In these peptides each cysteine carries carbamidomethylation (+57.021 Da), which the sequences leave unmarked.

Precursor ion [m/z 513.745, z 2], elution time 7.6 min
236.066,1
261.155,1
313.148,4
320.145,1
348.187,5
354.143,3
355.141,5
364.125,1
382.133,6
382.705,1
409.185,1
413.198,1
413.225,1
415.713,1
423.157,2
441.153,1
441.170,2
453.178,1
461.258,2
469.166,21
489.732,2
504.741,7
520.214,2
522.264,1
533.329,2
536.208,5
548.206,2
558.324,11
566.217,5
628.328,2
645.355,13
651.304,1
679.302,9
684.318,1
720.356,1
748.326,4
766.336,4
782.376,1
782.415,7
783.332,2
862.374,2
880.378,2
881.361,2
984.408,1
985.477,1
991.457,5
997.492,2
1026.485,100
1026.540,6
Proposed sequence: [Acetyl]-SDHSPISNK
Conf.: confident, 99%
Lower-ranked matches: none found
Mods: acetylation on the N-terminus; Elemental formula: C42H67N13O17; Calculated monoisotopic mass: 1025.4778 Da; Backbone bonds with an ion: 7 of 8; Protein: Polyamine transporter 1 (TPO1, Q07824); Location: 2-10; Species: Saccharomyces cerevisiae
Fragment ions:
ion	m/z
y2	261.155
y3	348.187
a3	354.143
b3-H2O	364.125
b3	382.133
y7-H2O(2+)	382.705
a4	441.170
b4	469.166
precursor-H2O(2+)	504.741
b5-H2O	548.206
y5	558.324
b5	566.217
y6-NH3	628.328
y6	645.355
a6	651.304
b6	679.302
b7-H2O	748.326
b7	766.336
y7	782.415
b8-H2O	862.374
b8	880.378
precursor	1026.485

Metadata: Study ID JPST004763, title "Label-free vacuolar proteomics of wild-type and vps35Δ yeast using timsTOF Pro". Species sampled: Saccharomyces cerevisiae. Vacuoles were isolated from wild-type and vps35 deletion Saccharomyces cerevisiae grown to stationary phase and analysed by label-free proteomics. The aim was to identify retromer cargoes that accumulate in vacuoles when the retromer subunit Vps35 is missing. The sample: strain: BY4741; material: isolated vacuoles; genotype: vps35 deletion; time: stationary phase. Proteolytic enzyme: trypsin. Spectrometer: timsTOF Pro.